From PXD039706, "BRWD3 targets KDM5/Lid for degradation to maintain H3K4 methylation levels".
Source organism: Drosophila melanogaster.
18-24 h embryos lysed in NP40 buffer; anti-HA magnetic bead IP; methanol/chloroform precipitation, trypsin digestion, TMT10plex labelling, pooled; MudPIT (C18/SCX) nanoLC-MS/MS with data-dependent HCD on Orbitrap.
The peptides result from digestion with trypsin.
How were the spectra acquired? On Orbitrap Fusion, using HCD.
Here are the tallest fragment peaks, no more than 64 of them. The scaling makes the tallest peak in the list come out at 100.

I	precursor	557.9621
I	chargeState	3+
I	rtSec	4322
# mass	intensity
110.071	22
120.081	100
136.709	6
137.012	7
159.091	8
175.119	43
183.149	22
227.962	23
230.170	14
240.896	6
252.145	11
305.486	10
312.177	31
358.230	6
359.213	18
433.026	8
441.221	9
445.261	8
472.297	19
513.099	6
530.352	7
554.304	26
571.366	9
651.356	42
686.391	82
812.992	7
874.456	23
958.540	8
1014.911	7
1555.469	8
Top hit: [+229.1629]-ELVDMGFPIEHR
Confidence in the match: 99%
Mods: a TMT 6/10/11-plex tag on the N-terminus
Molecular formula: C72[13C]4H119N18[15N]O21S
Precursor mass error: -0.5 ppm
Protein: Protein clueless (clu, A1ZAB5)
Species: Drosophila melanogaster
Precursor neutral mass: 1670.864 Da
Marked peaks:
120.08	Imm-F
686.39	b4
175.12	y1
651.36	y5
312.18	y2
554.30	y4
874.46	b6
110.07	Imm-H
472.30	b2
359.21	b1
230.17	tag ion
571.37	b3
441.22	y3